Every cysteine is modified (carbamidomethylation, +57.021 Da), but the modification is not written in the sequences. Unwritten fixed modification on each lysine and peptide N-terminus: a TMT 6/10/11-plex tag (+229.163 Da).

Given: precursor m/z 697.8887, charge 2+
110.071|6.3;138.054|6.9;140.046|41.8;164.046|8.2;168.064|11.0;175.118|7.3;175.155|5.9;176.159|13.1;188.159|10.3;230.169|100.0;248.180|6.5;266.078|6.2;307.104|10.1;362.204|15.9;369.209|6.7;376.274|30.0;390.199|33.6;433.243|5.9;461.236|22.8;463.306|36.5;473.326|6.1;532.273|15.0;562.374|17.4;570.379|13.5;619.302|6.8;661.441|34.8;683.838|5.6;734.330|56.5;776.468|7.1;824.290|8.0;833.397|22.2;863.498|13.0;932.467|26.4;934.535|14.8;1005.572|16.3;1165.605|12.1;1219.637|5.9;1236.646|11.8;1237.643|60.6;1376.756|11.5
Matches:
* CAASDVVSK (99%)
Elemental formula: C53[13C]8H105N13[15N]2O19S; Monoisotopic mass: 1393.7641 Da; Precursor error: -0.9 ppm; Share of listed intensity explained: 63%; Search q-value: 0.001; Protein match: Aspartate--tRNA ligase, cytoplasmic (NEMVEDRAFT_v1g205625, A7S265); Protein positions: 100-108; Measured neutral mass: 1393.763 Da; Specificity: one end was not made by the enzyme; Residues whose order the peaks leave open: none
Fragment ions: cleaved tag = 230.17, a(1) = 362.20, y(1) = 376.27, b(1) = 390.20, a(2) = 433.24, b(2) = 461.24, y(2) = 463.31, b(3) = 532.27, y(3) = 562.37, b(4) = 619.30, y(4) = 661.44, b(5) = 734.33, y(5) = 776.47, b(6) = 833.40, y(6) = 863.50, b(7) = 932.47, y(7) = 934.54, y(8) = 1005.57

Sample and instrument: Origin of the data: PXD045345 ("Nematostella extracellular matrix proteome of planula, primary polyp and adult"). Organism of origin: Nematostella vectensis. The sample: material: decellularized mesoglea (extracellular matrix). Cleaved with trypsin. What were the spectra measured on? Q Exactive.